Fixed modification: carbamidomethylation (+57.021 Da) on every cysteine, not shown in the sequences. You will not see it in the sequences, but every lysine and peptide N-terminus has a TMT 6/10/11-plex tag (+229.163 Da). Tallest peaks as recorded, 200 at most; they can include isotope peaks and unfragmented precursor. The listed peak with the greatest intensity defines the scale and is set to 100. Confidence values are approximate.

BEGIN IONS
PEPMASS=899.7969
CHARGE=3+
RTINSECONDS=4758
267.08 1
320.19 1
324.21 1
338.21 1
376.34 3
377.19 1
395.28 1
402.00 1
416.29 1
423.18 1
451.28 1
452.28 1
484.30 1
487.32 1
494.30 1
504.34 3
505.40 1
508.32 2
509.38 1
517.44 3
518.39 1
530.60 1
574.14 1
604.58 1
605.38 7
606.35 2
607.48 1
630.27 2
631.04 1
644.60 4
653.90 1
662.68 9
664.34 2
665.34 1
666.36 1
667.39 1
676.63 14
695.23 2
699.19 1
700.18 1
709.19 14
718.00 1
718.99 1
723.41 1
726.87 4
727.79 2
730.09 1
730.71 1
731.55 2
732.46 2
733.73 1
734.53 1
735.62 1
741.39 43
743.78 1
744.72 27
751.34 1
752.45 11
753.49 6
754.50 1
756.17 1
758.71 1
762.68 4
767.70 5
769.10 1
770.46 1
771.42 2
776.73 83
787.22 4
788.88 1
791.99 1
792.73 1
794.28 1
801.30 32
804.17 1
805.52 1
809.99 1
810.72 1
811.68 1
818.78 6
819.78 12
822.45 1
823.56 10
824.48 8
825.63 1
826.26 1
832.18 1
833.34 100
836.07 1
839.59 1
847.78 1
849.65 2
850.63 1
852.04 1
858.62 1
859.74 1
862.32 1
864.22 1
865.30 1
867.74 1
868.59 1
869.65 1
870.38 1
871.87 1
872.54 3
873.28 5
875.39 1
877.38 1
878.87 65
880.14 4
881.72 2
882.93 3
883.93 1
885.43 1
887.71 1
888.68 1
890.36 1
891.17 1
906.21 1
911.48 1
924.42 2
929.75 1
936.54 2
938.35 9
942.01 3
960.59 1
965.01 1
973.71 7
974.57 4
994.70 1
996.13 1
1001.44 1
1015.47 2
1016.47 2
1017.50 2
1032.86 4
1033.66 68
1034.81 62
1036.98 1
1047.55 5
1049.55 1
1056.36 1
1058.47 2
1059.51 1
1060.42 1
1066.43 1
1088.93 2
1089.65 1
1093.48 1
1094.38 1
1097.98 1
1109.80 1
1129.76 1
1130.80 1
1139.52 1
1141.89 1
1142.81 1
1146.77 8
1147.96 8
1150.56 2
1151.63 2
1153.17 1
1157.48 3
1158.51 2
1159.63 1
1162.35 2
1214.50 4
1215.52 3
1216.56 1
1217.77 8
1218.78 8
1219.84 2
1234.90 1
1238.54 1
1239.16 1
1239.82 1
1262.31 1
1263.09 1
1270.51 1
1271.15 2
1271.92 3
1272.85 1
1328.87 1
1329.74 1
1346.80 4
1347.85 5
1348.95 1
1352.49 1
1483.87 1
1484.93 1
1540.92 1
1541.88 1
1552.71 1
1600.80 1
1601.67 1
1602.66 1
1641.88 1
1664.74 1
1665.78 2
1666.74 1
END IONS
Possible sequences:
1. GETFSCM(+15.99)VGHEALPLAFTQK (confidence 99%)
Error: -0.7 ppm
Cleavages seen: 13 of 19
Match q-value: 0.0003
Residues the ladder does not order: G1-M7
Fragment ions:
376.34	y1
504.34	y2
605.38	y3
752.45	y4
823.56	y5
936.54	y6
1033.66	y7
1146.77	y8
1217.77	y9
1346.80	y10
1058.47	b7
1157.48	b8
1214.50	b9
676.63	b10 2+
776.73	b12 2+
833.34	b13 2+
881.72	b14 2+
938.35	b15 2+
973.71	b16 2+
872.54	b14-H2O 2+
377.19	y1 isotope
505.40	y2 isotope
606.35	y3 isotope
753.49	y4 isotope
1059.51	b7 isotope
1158.51	b8 isotope
1215.52	b9 isotope
1218.78	y9 isotope

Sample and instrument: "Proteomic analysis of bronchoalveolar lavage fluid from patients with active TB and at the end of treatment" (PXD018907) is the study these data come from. The sample was obtained from Homo sapiens. Experimental condition: material: bronchoalveolar lavage fluid supernatant; mixed groups: active TB pretreatment and end of treatment in one TMT set; extract: albumin and IgG depleted, C18 StageTip fractionated peptides; fraction: fraction 7. Proteins were cut into peptides with trypsin. Fragment spectra were generated by CID and measured on Orbitrap Fusion Lumos. Fragment masses are of low resolution, good to about 0.5 m/z.